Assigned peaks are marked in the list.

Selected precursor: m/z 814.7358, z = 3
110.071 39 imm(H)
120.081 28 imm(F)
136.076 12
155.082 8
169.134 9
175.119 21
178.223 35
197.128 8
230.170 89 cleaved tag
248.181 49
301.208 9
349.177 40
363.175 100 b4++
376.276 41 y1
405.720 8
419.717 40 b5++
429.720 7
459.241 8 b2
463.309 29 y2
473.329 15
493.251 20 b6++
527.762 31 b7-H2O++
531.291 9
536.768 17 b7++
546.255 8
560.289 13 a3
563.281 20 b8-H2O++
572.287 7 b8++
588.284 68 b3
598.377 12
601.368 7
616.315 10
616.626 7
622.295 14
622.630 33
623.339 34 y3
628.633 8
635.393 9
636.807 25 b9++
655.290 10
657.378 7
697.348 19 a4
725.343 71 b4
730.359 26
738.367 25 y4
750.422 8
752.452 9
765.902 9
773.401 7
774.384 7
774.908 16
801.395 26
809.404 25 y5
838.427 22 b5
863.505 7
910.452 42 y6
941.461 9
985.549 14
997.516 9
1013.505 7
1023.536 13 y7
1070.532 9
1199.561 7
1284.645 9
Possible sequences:
- [+229.1629]-DNEHIFSAEFITADC[+57.0215]SK[+229.1629] | 99%
Calculated monoisotopic mass: 2441.1939 Da | Error: -3.4 ppm | Intensity explained: 61% | Backbone bonds with an ion: 15 of 16 | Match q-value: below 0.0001 | Protein: mRNA cap guanine-N(7) methyltransferase (Rnmt, Q9D0L8) | Location: 237-253 | Residues whose order the peaks leave open: D1-N2

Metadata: The sample derives from Mus musculus. Recorded for this sample: strain: mouse embryonic fibroblasts; material: cells; medium: 25 mM glucose medium; extract: Fe-NTA phosphopeptide enrichment; mixed genotypes: IRE1 knockout and IRE1 knockout with IRE1-HA re-expression. Digestion protease: trypsin. Peptides were fragmented with HCD and the spectra were recorded on Orbitrap Fusion Lumos.